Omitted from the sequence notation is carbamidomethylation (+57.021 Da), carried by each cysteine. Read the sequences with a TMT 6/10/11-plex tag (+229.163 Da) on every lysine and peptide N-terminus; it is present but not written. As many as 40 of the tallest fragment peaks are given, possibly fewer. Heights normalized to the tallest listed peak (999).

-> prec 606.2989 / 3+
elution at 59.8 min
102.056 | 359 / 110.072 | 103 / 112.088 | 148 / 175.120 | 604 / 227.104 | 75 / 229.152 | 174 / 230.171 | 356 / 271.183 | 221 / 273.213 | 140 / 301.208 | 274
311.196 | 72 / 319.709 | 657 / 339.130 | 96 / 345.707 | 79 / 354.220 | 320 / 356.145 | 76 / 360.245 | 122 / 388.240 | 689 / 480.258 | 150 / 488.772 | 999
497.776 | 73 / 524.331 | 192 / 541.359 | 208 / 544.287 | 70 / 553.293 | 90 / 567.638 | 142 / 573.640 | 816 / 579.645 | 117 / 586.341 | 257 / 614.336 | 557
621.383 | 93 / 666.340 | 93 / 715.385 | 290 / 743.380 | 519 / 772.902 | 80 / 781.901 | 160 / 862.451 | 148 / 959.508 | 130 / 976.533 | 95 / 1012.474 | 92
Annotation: y1 at 175.120, y4 at 541.359, y4²⁺ at 271.183, y5²⁺ at 319.709, b1 at 301.208, b2 at 388.240, b4 at 614.336, b5 at 743.380, b8 at 1012.474, y4-NH3 at 524.331, y5-NH3 at 621.383, y5-NH3²⁺ at 311.196, y6-H3PO4²⁺ at 354.220, y9-H3PO4 at 976.533, y9-H3PO4²⁺ at 488.772, y10-H3PO4²⁺ at 553.293, y12-H3PO4²⁺ at 666.340, b13-H3PO4²⁺ at 772.902, a1 at 273.213, a2 at 360.245, a4 at 586.341, a5 at 715.385, precursor-H3PO4³⁺ at 573.640, int PE at 227.104, int PEE at 356.145, immonium E at 102.056, immonium R-NH3 at 112.088, tag ion at 230.171
Rank 1: ASPEEPGDS[+79.9663]PPLRR, 99%
Modifications: phosphorylation on S9
Molecular formula: C71[13C]4H123N21[15N]O28P
Mass error: +1.6 ppm
Explained intensity: 85%
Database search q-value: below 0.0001
Organism: Mus musculus
Measured neutral mass: 1815.875 Da

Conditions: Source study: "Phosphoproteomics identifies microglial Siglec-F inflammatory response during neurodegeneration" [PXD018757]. This sample is of Mus musculus origin. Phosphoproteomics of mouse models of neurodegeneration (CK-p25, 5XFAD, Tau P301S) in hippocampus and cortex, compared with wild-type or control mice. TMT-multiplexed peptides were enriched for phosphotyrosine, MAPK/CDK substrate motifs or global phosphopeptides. Urea lysis, trypsin digestion, TMT 6/10-plex labelling, pTyr IP plus IMAC, pSer/pThr motif IP, high-pH fractionation, Fe-NTA; nanoLC-MS/MS on Q Exactive Plus/HF-X Orbitrap, HCD. Conditions of this sample: method: TMT labelled, phosphopeptide enrichment, LC-MS/MS. Digestion: trypsin. These are HCD spectra.